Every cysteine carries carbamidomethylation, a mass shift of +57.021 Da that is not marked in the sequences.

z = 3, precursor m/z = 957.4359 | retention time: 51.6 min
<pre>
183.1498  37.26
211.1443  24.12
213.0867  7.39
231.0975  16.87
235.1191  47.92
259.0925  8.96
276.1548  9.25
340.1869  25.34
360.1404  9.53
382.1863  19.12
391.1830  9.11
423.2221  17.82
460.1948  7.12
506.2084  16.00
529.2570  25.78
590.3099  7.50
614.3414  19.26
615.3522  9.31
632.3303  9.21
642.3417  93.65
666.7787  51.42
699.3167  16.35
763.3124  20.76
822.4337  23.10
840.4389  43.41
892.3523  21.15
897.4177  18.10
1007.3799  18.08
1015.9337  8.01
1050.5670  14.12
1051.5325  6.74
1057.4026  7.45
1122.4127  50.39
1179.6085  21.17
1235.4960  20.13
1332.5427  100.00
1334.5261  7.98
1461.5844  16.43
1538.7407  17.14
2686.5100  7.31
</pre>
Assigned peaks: y2 at 276.1548, y3 at 391.1830, y4 at 506.2084, y6 at 763.3124, y7 at 892.3523, y8 at 1007.3799, y9 at 1122.4127, y10 at 1235.4960, y11 at 1332.5427, y11++ at 666.7787, y12 at 1461.5844, y17++ at 1015.9337, b2 at 235.1191, b3 at 382.1863, b4 at 529.2570, b5 at 642.3417, b7 at 840.4389, b9 at 1050.5670, b10 at 1179.6085, b10++ at 590.3099, b13 at 1538.7407, b7-H2O at 822.4337, a5 at 614.3414, int(IP-CO) at 183.1498, int(IP) at 211.1443, int(ET-H2O) at 213.0867, int(ET) at 231.0975, int(EE) at 259.0925, int(PLE) at 340.1869, int(ETE) at 360.1404, int(PLETEE) at 699.3167
Leading candidate: PHFFIPTPLETEEPIDDEEQDDEK (confidence 0.99)
Measured neutral mass: 2869.286 Da

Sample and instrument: Species: Homo sapiens. Protease: trypsin. Fragmentation was done with HCD.